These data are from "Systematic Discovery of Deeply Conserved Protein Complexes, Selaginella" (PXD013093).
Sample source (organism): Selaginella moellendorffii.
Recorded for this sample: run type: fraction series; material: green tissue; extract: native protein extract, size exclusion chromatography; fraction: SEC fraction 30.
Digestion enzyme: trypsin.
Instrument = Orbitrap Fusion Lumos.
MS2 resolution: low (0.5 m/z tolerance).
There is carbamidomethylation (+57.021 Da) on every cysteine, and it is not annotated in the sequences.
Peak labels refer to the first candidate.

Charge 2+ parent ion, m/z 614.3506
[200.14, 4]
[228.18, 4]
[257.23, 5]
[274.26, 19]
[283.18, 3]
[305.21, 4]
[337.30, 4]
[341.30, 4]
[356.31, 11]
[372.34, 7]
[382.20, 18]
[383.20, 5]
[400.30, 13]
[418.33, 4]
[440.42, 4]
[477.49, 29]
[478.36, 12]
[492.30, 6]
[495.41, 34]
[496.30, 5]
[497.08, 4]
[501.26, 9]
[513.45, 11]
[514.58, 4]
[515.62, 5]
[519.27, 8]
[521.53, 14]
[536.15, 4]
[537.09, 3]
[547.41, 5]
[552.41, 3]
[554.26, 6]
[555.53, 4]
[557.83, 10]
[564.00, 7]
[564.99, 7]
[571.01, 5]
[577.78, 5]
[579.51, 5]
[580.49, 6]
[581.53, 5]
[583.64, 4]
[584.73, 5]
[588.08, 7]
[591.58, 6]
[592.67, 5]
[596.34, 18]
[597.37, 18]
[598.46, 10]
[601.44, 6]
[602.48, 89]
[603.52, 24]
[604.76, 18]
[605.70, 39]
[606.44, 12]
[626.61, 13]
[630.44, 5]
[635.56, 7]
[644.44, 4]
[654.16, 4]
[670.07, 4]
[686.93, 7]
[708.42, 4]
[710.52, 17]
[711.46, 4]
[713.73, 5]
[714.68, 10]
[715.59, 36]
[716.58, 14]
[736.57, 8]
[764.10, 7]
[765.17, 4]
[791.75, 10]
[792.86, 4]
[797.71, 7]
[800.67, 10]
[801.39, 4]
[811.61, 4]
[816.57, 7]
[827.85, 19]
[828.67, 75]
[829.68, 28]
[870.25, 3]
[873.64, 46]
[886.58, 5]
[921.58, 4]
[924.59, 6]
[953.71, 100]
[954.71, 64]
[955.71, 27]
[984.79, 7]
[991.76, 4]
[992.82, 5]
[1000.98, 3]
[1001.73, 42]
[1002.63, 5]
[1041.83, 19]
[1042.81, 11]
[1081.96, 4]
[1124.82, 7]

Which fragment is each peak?
a5+ 372.34; b5+ 400.30; b6-H2O+ 495.41; b6-H2O+ isotope 496.30; b6+ 513.45; b6+ isotope 514.58; y10++ 521.53; y5+ 602.48; y5+ isotope 603.52; precursor-H2O++ 605.70; b7+ 626.61; y6+ 715.59; y6+ isotope 716.58; y7-NH3+ 811.61; y7+ 828.67; y7+ isotope 829.68; b10+ 953.71; b10+ isotope 954.71; y9+ 984.79; y10+ 1041.83; y10+ isotope 1042.81

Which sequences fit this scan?
1. SVGGVLLPETQK (prob. 99%)